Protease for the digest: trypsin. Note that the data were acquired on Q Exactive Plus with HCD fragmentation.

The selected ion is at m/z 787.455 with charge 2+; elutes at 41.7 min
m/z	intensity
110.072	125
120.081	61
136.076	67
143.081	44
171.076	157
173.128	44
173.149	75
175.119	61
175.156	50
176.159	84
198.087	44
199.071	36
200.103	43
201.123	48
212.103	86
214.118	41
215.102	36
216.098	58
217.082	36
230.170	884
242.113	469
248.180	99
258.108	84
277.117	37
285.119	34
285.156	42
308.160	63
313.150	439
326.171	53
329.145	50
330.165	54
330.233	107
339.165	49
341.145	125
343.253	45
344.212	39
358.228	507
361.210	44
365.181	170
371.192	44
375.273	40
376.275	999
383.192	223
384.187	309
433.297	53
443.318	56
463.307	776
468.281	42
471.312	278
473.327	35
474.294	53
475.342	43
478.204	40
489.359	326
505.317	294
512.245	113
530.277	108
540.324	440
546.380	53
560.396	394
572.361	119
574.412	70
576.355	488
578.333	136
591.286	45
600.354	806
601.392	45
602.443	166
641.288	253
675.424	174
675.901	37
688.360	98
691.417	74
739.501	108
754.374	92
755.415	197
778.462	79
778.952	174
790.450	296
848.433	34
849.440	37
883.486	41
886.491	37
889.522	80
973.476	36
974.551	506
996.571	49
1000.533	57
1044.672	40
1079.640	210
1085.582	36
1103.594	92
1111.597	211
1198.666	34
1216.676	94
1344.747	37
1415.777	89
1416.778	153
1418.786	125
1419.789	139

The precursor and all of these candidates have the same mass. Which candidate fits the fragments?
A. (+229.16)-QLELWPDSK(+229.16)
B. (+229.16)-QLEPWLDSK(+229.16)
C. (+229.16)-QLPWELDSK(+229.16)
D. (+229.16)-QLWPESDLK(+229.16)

The peptide is (+229.16)-QLEPWLDSK(+229.16) (B). Matched b and y ions stand at 11 for A, 13 for B, 11 for C and 8 for D.

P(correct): 99%
Fragment assignments:
  376.275 y1
  463.307 y2
  578.333 y3
  691.417 y4
  974.551 y6
  1103.594 y7
  1216.676 y8
  358.228 b1
  471.312 b2
  600.354 b3
  883.486 b5
  996.571 b6
  1111.597 b7
  1085.582 y7-H2O
  1198.666 y8-H2O
  330.233 a1
  443.318 a2
  572.361 a3
  230.170 intact tag